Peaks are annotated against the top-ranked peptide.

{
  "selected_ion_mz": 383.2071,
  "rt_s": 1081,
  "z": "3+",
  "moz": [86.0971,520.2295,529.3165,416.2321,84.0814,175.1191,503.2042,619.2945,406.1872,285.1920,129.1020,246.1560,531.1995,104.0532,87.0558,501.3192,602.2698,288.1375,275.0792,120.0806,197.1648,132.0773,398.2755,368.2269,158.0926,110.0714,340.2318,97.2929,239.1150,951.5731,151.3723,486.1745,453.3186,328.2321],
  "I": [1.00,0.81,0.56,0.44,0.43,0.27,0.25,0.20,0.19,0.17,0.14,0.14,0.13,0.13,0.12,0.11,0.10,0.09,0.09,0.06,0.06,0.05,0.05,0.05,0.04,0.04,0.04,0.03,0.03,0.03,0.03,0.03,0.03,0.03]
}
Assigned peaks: 175.1191: y1+ | 246.1560: y2+ | 406.1872: y3+ | 520.2295: y4+ | 619.2945: y5+ | 285.1920: b3+ | 416.2321: b4+ | 529.3165: b5+ | 158.0926: y1-NH3+ | 503.2042: y4-NH3+ | 602.2698: y5-NH3+ | 501.3192: a5+ | 275.0792: internal NC(+57.02) | 288.1375: internal GVM | 84.0814: imm K-NH3 | 86.0971: imm L/I | 87.0558: imm N | 104.0532: imm M
Proposed peptides:
1. KGVMIVNC(+57.02)AR	high
Formula: C47H86N16O13S2
Explained intensity: 86%
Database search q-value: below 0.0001
Protein match: D-3-phosphoglycerate dehydrogenase (CCNA_03322, A0A0H3CCT7)
Protein positions: 224-233
Protein's organism: Caulobacter vibrioides
Residues the ladder does not order: K1-V3

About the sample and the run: Species sampled: Caulobacter vibrioides. Proteins were cut into peptides with trypsin. Precursors were fragmented using HCD; instrument: Q Exactive Plus.